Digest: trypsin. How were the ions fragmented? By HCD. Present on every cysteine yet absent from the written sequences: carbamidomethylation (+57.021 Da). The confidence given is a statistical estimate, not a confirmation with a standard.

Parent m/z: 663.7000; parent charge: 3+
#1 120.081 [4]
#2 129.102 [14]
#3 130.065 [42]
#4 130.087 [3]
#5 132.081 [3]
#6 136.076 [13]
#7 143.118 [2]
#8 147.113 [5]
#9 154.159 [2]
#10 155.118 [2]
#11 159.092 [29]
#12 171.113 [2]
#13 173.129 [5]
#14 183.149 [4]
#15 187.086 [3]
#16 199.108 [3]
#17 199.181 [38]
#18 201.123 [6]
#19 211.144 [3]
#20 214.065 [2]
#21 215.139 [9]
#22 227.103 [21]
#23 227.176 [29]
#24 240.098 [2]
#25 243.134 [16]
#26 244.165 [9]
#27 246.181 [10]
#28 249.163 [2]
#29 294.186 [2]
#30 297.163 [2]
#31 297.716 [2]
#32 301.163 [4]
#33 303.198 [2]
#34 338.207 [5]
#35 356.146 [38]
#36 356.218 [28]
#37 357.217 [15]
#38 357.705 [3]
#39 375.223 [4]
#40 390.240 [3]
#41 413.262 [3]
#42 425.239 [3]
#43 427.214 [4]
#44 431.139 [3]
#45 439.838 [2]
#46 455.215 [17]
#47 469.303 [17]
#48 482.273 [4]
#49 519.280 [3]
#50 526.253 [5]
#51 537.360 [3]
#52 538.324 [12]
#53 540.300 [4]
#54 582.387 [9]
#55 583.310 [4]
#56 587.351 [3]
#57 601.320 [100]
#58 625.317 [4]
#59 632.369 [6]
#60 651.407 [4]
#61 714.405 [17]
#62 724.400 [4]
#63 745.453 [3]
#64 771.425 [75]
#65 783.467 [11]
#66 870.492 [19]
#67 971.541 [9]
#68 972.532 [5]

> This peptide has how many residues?
17 residues.

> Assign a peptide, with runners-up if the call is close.
ILELLYSWTVGLPEEVK
Reliability: firm

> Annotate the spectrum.
y(5) 601.320
y(7) 771.425
PEE internal 356.146
a(2) 199.181
b(2) 227.176
immonium W 159.092
b(3) 356.218
PE internal 227.103
y(8) 870.492
y(6) 714.405
PEEV internal 455.215
b(4) 469.303
LE internal 243.134
y(3)-H2O 357.217
y(1)-H2O 129.102
immonium Y 136.076
y(2) 246.181
y(9) 971.541
LE-CO internal 215.139
b(5) 582.387
TV internal 201.123
b(3)-H2O 338.207
TV-CO internal 173.129
y(1) 147.113
y(5)-H2O 583.310
y(5)^2 301.163
LP-CO internal 183.149
y(3) 375.223
b(6) 745.453
y(6)^2 357.705
LP internal 211.144
PE-CO internal 199.108
y(1)-NH3 130.087
LLY internal 390.240
ELLY internal 519.280
GL internal 171.113
GL-CO internal 143.118

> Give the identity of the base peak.
Peak at m/z 601.320, assigned y(5): the last 5 residues (PEEVK), charge 1+.

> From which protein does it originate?
ADP-ribosylation factor-binding protein GGA1 (GGA1, Q9UJY5), residues 115 to 131.